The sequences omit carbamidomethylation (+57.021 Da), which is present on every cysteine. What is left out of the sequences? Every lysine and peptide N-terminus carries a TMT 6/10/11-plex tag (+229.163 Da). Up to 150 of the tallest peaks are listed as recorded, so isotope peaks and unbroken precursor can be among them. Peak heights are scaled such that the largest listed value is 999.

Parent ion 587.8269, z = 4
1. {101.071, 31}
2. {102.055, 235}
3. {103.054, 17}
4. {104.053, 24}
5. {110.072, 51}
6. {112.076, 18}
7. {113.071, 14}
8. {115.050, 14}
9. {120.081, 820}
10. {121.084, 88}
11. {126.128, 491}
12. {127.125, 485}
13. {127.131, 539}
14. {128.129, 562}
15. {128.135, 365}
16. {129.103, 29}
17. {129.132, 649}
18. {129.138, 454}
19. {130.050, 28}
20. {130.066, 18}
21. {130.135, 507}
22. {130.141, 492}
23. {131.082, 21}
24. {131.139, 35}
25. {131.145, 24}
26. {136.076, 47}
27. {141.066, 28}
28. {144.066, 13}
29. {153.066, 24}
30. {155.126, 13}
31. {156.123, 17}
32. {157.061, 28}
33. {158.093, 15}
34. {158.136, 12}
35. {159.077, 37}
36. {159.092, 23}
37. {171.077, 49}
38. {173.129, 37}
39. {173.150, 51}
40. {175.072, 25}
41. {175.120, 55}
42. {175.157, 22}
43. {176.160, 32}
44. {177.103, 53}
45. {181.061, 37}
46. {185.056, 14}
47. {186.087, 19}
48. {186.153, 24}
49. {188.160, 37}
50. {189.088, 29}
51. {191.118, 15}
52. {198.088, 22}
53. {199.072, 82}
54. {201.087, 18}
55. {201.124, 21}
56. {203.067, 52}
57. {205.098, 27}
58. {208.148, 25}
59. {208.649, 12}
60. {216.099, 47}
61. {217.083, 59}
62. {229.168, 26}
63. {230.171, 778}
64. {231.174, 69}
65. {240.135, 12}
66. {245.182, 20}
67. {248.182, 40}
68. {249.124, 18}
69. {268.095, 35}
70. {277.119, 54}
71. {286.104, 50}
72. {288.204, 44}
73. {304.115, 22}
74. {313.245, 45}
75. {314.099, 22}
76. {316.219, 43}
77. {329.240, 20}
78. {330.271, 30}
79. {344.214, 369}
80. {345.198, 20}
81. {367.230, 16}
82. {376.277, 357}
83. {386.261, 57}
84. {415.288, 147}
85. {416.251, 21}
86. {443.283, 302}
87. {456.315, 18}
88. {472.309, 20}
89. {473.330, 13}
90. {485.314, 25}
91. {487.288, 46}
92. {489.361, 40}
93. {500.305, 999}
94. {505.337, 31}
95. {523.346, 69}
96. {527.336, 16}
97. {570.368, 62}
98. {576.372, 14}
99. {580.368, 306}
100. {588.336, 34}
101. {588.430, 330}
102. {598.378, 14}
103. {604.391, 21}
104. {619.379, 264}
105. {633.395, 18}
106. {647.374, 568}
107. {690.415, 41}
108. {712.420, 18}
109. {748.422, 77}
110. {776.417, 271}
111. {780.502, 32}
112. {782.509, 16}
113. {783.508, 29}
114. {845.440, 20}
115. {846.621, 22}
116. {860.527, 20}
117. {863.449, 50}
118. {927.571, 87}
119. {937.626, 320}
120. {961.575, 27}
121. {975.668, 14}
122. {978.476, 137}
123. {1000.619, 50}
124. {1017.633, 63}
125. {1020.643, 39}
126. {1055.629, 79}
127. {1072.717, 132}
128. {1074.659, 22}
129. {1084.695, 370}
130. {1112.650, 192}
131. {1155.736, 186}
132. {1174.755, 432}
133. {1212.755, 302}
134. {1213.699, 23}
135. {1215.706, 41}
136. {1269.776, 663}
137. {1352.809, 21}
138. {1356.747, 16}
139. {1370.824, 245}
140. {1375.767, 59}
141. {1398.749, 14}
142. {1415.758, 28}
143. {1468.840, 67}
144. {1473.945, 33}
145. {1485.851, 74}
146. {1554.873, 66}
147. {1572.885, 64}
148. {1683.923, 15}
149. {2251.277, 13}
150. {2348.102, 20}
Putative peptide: NVGFESDTGGAFKGFK
How sure: 0.99
Other possibilities: none
Modified residues: only the fixed ones; Chemical formula: C99[13C]12H169N22[15N]3O30; Theoretical neutral mass: 2347.2781 Da; Explained intensity: 80%; Bond coverage: 15 of 15; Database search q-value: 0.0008; Protein: Nuclear pore complex protein Nup50 (NUP50, Q9UKX7); Residues: 47-62; Species: Homo sapiens; Neutral mass: 2347.278 Da; Stretches of unproven order: none
Peak labels:
102.055  immonium E
115.050  int(GG)
120.081  immonium F
121.084  immonium F iso1
126.128  tag reporter
127.125  tag reporter
127.131  tag reporter
128.129  tag reporter
128.135  tag reporter
129.132  tag reporter
129.138  tag reporter
130.135  tag reporter
130.141  tag reporter
131.082  int(TG-CO)
131.139  tag reporter
131.145  tag reporter
141.066  int(TG-H2O)
159.077  int(TG)
175.072  int(SD-CO)
177.103  int(GF-CO)
185.056  int(SD-H2O)
186.087  int(GGA)
189.088  int(ES-CO)
198.088  int(TGG-H2O)
199.072  int(ES-H2O)
203.067  int(SD)
205.098  int(GF)
216.099  int(TGG)
217.083  int(ES)
230.171  intact tag
231.174  intact tag iso1
249.124  int(FE-CO)
277.119  int(FE)
286.104  int(SDT-H2O)
304.115  int(SDT)
316.219  a1+
344.214  b1+
376.277  y1+
415.288  a2+
443.283  b2+
472.309  a3+
500.305  b3+
505.337  y2-H2O+
523.346  y2+
576.372  int(AFK)
580.368  y3+
619.379  a4+
633.395  int(GAFK)
647.374  b4+
748.422  a5+
776.417  b5+
845.440  b6-H2O+
863.449  b6+
937.626  y4+
978.476  b7+
1084.695  y5+
1155.736  y6+
1212.755  y7+
1269.776  y8+
1352.809  y9-H2O+
1370.824  y9+
1485.851  y10+
1554.873  y11-H2O+
1572.885  y11+
1683.923  y12-H2O+

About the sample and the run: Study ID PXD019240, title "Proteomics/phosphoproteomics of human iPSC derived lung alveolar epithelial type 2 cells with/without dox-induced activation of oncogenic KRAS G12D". The sample is from Homo sapiens. Conditions of this sample: strain: iPSC line with NKX2-1 GFP and SFTPC tdTomato reporters; material: iPSC-derived alveolar epithelial type 2 cells; genotype: doxycycline-inducible KRAS G12D in AAVS1; extract: whole proteome; tmt mix: doxycycline vs vehicle. The proteins had been digested by trypsin. The instrument used was Q Exactive HF-X. Where isotope peaks gave a fragment's charge, it was converted to its singly charged m/z.